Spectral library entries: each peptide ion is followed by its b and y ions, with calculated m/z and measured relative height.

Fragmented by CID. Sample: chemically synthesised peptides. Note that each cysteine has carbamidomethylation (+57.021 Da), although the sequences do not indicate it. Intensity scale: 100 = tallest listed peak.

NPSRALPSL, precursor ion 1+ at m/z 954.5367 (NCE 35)
299.135;3 (b3)
316.187;8 (y3)
429.271;8 (y4)
455.236;47 (b4)
500.308;1 (y5)
526.273;27 (b5)
639.357;69 (b6)
656.409;16 (y6)
736.410;7 (b7)
743.441;46 (y7)
823.442;100 (b8)
840.494;18 (y8)

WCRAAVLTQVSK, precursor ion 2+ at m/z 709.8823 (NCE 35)
234.145;27 (y2)
333.213;26 (y3)
338.205;5 (y6²⁺)
347.117;7 (b2)
372.684;10 (b6²⁺)
423.258;16 (y8²⁺)
429.226;11 (b7²⁺)
458.777;4 (y9²⁺)
461.272;18 (y4)
503.218;22 (b3)
536.827;24 (y10²⁺)
543.779;22 (b9²⁺)
562.320;70 (y5)
574.255;12 (b4)
593.313;15 (b10²⁺)
616.843;14 (y11²⁺)
636.830;37 (b11²⁺)
645.293;79 (b5)
675.404;48 (y6)
744.361;69 (b6)
774.472;26 (y7)
845.509;11 (y8)
857.445;71 (b7)
916.546;29 (y9)
958.493;46 (b8)
1072.647;10 (y10)
1086.551;61 (b9)
1185.620;100 (b10)
1272.652;35 (b11)

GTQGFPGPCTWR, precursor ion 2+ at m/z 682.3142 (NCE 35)
287.135;1 (b3)
344.156;1 (b4)
361.198;1 (y2)
437.205;2 (y7²⁺)
462.246;2 (y3)
491.225;22 (b5)
510.740;1 (y8²⁺)
539.250;1 (y9²⁺)
588.278;2 (b6)
603.280;5 (y10²⁺)
622.277;1 (y4)
645.299;3 (b7)
653.803;3 (y11²⁺)
719.329;2 (y5)
742.352;1 (b8)
776.351;4 (y6)
873.404;100 (y7)
902.383;1 (b9)
1003.430;1 (b10)
1020.472;4 (y8)
1077.493;10 (y9)
1189.510;2 (b11)
1205.552;1 (y10)

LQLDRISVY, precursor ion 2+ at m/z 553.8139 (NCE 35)
182.081;76 (y1)
242.150;46 (b2)
281.150;26 (y2)
313.685;1 (b5²⁺)
319.187;1 (y5²⁺)
355.234;12 (b3)
368.182;10 (y3)
370.227;5 (b6²⁺)
413.743;4 (b7²⁺)
433.243;1 (y7²⁺)
470.261;3 (b4)
481.266;4 (y4)
497.272;22 (y8²⁺)
626.362;6 (b5)
637.367;5 (y5)
739.446;29 (b6)
752.394;20 (y6)
826.478;50 (b7)
865.478;100 (y7)
925.547;100 (b8)
993.536;1 (y8)